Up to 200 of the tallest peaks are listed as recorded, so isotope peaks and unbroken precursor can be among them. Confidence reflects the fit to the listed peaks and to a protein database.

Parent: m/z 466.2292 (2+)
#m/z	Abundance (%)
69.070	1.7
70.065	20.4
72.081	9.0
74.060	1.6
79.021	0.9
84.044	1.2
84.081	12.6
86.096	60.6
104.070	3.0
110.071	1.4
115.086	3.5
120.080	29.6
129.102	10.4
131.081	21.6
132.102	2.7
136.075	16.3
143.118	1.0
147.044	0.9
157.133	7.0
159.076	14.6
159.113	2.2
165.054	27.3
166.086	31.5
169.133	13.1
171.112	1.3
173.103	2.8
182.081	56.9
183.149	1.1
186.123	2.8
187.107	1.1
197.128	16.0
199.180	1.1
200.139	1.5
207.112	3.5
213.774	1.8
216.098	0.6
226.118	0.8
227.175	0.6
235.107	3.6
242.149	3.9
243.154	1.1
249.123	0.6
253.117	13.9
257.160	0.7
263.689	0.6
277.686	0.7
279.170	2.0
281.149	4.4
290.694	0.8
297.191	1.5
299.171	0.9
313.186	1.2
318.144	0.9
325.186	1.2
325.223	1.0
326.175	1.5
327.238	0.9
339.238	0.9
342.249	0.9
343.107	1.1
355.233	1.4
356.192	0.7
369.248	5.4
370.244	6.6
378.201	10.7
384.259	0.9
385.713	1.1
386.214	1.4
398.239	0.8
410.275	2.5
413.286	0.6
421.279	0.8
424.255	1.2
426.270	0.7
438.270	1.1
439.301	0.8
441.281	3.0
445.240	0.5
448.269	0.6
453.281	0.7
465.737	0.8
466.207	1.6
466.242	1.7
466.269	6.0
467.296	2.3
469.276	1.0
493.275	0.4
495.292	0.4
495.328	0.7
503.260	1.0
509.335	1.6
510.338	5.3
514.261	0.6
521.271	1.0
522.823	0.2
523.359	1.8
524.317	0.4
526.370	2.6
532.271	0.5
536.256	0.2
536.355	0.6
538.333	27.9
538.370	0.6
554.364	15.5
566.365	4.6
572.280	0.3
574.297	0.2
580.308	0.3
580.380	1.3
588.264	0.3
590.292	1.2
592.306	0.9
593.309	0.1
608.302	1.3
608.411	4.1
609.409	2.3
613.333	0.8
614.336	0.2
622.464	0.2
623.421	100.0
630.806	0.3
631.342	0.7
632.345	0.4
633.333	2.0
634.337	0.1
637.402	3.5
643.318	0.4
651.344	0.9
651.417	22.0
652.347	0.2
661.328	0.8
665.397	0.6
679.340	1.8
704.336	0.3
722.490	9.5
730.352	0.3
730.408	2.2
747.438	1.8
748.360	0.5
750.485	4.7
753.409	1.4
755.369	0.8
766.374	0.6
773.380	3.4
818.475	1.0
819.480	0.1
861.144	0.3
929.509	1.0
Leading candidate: SAGKTSFSF
Reliability: fairly high, 90%
Chemical formula: C42H62N10O14; Monoisotopic mass: 930.4447 Da; Precursor error: -0.9 ppm; Intensity explained: 19%; Bond coverage: 7 of 8; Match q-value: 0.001; Protein's organism: Homo sapiens
Matched peaks:
y1+	166.09
immonium F	120.08
a2+	131.08
b2+	159.08
y2+	253.12
immonium K-NH3	84.08
y2-H2O+	235.11
y7+	773.38
b7+	679.34
immonium T	74.06
a7+	651.34
b7-H2O+	661.33
y7-H2O+	755.37
b3+	216.10
b6-H2O+	514.26
b8+	766.37
b5+	445.24
b8-H2O+	748.36
b6+	532.27
y5+	588.26
a7+ isotope	652.35
Likely co-fragmented peptide: IAKAGIPVY (2+, m/z 466.28): y1+ 182.08, y2+ 281.15, y3+ 378.20, b4+ 384.26, b5+ 441.28, b6+ 554.36, b7+ 651.42, y7+ 747.44, b8+ 750.49, y8+ 818.48

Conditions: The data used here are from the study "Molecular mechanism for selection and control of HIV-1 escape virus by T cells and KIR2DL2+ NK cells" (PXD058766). The study covers Homo sapiens and Human immunodeficiency virus 1. Sample conditions: strain: CD4.221-C*12:02; material: B lymphoblastoid cells; treatment: HIV-1 NL4-3 infection; genotype: virus wild type; time: 3 days post infection; extract: HLA class I peptides (W6/32 immunoprecipitation); fraction: odd fraction pool. Digestion protocol: none (no protease). What were the spectra measured on? Q Exactive HF.